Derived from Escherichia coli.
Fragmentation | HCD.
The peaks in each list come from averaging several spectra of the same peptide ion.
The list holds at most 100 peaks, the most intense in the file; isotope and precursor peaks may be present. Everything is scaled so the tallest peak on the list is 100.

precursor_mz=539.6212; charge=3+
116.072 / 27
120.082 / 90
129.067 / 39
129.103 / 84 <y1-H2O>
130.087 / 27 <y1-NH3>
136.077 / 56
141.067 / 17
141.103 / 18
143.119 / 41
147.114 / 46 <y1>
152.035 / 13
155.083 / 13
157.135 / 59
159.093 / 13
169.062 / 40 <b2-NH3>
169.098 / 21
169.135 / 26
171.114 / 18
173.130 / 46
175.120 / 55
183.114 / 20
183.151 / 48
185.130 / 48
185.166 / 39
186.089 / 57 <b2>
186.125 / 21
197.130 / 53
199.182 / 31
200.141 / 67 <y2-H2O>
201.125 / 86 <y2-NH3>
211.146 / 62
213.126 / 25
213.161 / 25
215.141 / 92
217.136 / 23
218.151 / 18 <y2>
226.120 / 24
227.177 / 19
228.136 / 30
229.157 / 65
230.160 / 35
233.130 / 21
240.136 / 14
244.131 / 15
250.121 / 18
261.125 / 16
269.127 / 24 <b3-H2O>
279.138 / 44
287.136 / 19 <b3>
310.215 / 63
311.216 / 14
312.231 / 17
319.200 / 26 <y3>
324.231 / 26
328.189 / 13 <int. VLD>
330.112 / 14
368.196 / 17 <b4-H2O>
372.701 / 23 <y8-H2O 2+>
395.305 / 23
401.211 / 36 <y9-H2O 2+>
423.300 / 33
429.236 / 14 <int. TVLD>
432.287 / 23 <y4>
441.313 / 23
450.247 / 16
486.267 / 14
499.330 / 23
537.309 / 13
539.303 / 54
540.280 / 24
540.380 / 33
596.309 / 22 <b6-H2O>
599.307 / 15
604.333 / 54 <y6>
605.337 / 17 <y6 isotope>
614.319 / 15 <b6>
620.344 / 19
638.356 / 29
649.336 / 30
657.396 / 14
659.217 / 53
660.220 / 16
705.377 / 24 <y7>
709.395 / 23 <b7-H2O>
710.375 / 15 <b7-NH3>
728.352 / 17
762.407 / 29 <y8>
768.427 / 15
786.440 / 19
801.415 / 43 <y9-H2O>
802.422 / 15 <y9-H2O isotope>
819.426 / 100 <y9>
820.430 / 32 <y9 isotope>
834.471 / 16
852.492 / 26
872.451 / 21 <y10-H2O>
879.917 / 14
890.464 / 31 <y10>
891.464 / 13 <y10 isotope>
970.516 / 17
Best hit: GQTVLDLAGGTGDLTAK
Est. probability: 99%
Modified residues: none
Intensity explained: 35%
Bonds covered: 12 of 16
Protein's organism: Escherichia coli